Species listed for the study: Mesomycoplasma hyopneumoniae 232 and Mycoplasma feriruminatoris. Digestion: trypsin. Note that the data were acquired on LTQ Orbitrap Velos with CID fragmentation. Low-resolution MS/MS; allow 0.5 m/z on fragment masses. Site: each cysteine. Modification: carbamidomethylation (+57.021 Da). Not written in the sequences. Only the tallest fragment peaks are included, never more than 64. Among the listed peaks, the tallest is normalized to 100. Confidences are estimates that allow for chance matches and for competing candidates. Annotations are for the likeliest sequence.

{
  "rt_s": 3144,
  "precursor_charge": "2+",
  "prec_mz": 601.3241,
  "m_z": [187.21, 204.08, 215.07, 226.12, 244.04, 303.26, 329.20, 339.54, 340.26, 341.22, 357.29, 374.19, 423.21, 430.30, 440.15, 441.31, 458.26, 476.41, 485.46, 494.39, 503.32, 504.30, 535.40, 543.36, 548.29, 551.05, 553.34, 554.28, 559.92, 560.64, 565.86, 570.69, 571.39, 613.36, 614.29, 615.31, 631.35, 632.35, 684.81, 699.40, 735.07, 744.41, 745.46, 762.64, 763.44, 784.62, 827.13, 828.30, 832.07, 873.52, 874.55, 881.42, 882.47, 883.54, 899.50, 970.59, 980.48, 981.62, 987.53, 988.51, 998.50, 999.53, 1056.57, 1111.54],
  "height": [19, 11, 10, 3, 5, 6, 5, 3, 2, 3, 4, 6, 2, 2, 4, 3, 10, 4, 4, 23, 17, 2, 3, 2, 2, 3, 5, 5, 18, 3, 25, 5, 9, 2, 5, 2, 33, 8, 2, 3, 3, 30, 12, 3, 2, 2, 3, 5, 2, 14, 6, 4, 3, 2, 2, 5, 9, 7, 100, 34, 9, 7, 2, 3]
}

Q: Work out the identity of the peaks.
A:
* 187.21 = a2 or y2-NH3
* 204.08 = y2
* 215.07 = b2
* 303.26 = y3
* 329.20 = b3
* 357.29 = y4-NH3
* 374.19 = y4
* 430.30 = a4
* 440.15 = b4-H2O
* 458.26 = b4
* 494.39 = y9++
* 503.32 = y5
* 504.30 = y5 isotope
* 543.36 = a5
* 553.34 = b5-H2O
* 571.39 = b5
* 613.36 = y6-H2O
* 614.29 = y6-NH3
* 615.31 = y6-NH3 isotope
* 631.35 = y6
* 632.35 = y6 isotope
* 699.40 = b6
* 744.41 = y7
* 745.46 = y7 isotope
* 828.30 = b7
* 873.52 = y8
* 874.55 = y8 isotope
* 881.42 = b8-H2O
* 899.50 = b8
* 980.48 = b9-H2O
* 987.53 = y9
* 988.51 = y9 isotope
* 998.50 = b9
* 999.53 = b9 isotope

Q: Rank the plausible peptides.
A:
#1 TINEIQEAVGK	99%

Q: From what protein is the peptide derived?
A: Uncharacterized protein (mhp232, Q601H0, Mesomycoplasma hyopneumoniae), residues 48 to 58.

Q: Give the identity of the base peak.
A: What appears at m/z 987.53 is y9, namely the last 9 residues (NEIQEAVGK), charge 1+.